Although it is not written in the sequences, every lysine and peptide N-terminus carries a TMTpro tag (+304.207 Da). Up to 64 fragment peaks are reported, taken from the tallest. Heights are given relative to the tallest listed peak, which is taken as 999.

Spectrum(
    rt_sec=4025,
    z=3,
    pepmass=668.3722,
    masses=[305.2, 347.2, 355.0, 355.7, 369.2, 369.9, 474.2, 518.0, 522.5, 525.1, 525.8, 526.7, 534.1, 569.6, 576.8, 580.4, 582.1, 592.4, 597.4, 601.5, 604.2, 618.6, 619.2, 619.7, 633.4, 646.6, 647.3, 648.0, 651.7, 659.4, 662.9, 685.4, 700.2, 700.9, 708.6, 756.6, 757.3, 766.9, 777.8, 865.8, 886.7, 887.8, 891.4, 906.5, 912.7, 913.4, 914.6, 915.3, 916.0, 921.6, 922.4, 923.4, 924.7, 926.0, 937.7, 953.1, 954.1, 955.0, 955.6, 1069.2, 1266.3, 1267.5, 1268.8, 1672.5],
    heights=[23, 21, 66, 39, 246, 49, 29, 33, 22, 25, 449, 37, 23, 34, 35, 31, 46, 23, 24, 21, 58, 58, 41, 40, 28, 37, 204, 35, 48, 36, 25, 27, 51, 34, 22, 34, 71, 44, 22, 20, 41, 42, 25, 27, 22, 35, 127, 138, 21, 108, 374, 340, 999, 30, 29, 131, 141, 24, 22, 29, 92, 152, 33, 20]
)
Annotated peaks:
525.8  b4++
369.2  b1++
915.3  b11++
953.1  y8
1266.3  y11
618.6  b6++
604.2  y5
700.2  b7++
756.6  b8++
Likeliest peptide: KPTDSVYISNDR
Estimated probability: 0.99
Chemical formula: C75[13C]14H145N19[15N]4O28
Theoretical neutral mass: 2002.0980 Da
Precursor mass error: -1.6 ppm
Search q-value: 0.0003
Measured neutral mass: 2002.095 Da
Order not shown by the fragments: P2-D4, S5-V6, S9-D11

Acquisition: Sample origin: Bacillus phage SPO1. Recorded for this sample: material: phage-infected cell lysate; extract: soluble protein after heat treatment (PISA); multiplexed conditions: buffer control, 3′3′-cGAMP 200 µM, 3′3′-cGG 200 µM; heat gradient 48–58 °C. The digesting enzyme was trypsin. Peptides were fragmented with CID and the spectra were recorded on Orbitrap Eclipse. Low-resolution MS/MS; allow 0.5 m/z on fragment masses.